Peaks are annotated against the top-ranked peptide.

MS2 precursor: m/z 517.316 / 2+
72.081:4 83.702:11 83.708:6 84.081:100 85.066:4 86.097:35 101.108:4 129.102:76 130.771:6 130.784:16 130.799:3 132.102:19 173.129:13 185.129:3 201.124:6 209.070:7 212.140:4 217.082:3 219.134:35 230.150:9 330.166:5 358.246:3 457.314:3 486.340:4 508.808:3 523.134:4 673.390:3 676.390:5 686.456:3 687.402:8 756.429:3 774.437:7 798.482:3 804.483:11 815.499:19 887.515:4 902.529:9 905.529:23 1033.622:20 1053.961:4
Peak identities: 132.102 y1, 219.134 y2, 676.390 y6, 804.483 y7, 905.529 y8, 230.150 b2, 358.246 b3, 486.340 b4, 686.456 b6, 815.499 b7, 902.529 b8, 201.124 y2-18, 330.166 y3-18, 887.515 y8-18, 212.140 b2-18, 101.108 a1, 508.808 p-17^2, 1033.622 p, 217.082 int ES, 457.314 int KKSL, 84.081 K-17 immonium, 86.097 L/I immonium
Peptide call: KTKKSLESI (99%)
PTMs: none; Elemental formula: C45H84N12O15; Calculated mass: 1032.6179 Da; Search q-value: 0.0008; Species: Homo sapiens; Residues the ladder does not order: S5-L6

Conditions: The sample originates from Homo sapiens. The study sought tumor-specific antigens for an anti-leukemia vaccine by deep profiling of MHC class I-presented peptides from primary acute myeloid leukemia samples of 19 patients. Immunopeptidomes were searched against personalized canonical proteomes derived from each patient's RNA sequencing. One patient sample was expanded as a xenograft tumor in immunodeficient mice. Experimental condition: material: leukemic blasts; clinical group: acute myeloid leukemia; extract: MHC class I peptides. No enzymatic digestion preceded the measurement of these peptides. Mass spectrometer: Q Exactive HF.